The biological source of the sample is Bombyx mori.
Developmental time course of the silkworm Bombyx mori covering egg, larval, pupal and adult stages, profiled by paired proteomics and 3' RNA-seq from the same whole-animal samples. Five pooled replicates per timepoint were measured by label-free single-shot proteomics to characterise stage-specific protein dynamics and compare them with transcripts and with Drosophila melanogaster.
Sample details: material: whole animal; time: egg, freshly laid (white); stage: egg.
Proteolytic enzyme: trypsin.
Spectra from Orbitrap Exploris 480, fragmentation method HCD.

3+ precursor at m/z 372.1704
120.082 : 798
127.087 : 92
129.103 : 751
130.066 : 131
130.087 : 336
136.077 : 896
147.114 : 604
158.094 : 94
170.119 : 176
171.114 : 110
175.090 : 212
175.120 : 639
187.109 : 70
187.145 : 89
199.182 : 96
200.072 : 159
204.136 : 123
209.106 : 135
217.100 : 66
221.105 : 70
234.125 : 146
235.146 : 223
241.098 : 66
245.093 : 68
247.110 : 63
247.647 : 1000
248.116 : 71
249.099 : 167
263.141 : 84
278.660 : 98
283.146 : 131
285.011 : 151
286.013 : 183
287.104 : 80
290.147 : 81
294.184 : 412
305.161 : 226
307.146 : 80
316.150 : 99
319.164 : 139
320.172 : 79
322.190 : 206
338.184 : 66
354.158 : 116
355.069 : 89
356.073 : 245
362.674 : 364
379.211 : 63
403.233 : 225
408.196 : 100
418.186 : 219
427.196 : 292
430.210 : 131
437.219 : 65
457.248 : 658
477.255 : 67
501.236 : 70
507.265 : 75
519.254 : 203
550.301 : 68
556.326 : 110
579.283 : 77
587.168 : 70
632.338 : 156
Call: NFEDDYRR
Confidence: 98%
Modifications: none
Formula: C47H67N15O17
Calculated monoisotopic mass: 1113.4839 Da
Error: +4.9 ppm
Source protein: Mitochondrial enolase superfamily member 1 (A0A8R1WM62)
Observed mass: 1113.489 Da
Residues whose order the peaks leave open: N1-F2, Y6-R7
Peaks accounted for: 120.082 Imm-F; 136.077 Imm-Y; 158.094 y(1)-NH3+; 175.120 y(1)+; 234.125 a(2)+; 245.093 b(2)-NH3+; 247.647 y(3)++; 305.161 y(4)++; 354.158 y(5)-NH3++; 362.674 y(5)++; 427.196 y(6)++; 477.255 y(3)-NH3+